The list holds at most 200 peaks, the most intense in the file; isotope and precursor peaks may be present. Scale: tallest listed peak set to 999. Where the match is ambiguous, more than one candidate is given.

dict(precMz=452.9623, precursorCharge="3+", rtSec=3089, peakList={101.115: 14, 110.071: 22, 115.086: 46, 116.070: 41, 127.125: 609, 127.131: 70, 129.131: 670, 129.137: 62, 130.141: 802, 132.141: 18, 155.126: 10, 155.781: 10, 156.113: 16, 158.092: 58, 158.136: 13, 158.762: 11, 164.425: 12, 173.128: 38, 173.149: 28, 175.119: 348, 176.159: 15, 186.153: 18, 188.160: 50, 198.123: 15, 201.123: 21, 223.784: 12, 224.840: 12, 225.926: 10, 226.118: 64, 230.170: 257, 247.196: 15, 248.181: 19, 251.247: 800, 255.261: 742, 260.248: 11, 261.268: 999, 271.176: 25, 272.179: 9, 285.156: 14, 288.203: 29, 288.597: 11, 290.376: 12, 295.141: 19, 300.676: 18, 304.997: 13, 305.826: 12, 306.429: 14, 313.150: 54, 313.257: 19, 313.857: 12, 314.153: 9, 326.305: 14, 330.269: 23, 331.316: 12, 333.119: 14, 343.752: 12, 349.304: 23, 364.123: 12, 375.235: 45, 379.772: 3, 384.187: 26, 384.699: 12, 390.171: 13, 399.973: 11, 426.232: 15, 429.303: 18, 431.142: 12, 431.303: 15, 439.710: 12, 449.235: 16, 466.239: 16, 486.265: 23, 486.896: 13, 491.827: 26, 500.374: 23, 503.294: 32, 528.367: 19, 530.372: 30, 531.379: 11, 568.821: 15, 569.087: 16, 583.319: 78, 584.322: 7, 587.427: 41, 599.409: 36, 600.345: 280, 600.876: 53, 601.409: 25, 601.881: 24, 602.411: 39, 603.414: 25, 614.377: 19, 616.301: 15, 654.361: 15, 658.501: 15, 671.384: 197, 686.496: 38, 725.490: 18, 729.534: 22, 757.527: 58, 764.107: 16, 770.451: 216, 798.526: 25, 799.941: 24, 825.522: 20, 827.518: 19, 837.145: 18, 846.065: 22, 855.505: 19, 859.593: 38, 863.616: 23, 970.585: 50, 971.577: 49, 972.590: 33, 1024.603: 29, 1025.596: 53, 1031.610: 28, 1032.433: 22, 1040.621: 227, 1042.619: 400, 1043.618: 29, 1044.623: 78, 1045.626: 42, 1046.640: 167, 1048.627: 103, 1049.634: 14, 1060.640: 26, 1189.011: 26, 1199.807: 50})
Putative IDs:
1. (tmt)-K(tmt)VAPQSIR, probability 0.99
Modifications: a TMT 6/10/11-plex tag on the N-terminus and a TMT 6/10/11-plex tag on K1; Formula: C55[13C]8H111N15[15N]2O15; Matched intensity: 43%; Protein: Nucleoside-diphosphate kinase (MGAL_10B068071, A0A8B6C6M3); Precursor neutral mass: 1355.865 Da; Residues the ladder does not order: none
Peaks accounted for: 127.125 -> reporter ion, 127.131 -> reporter ion, 129.131 -> reporter ion, 129.137 -> reporter ion, 130.141 -> reporter ion, 158.092 -> y1-NH3, 175.119 -> y1, 230.170 -> tag ion, 271.176 -> y2-NH3, 272.179 -> y2-NH3 iso1, 288.203 -> y2, 295.141 -> internal-PQS-H2O, 300.676 -> y5^2+, 313.150 -> internal-PQS, 314.153 -> internal-PQS iso1, 343.752 -> b2^2+, 375.235 -> y3, 384.187 -> internal-APQS, 426.232 -> internal-PQSI, 486.265 -> y4-NH3, 491.827 -> b5^2+, 503.294 -> y4, 583.319 -> y5-NH3, 584.322 -> y5-NH3 iso1, 587.427 -> b1, 600.345 -> y5, 654.361 -> y6-NH3, 658.501 -> a2, 671.384 -> y6, 686.496 -> b2, 729.534 -> a3, 757.527 -> b3, 770.451 -> y7

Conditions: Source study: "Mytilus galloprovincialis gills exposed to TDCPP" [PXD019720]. organism=Mytilus galloprovincialis. Proteolytic enzyme: trypsin. Measurements were performed with LTQ Orbitrap Elite as the instrument.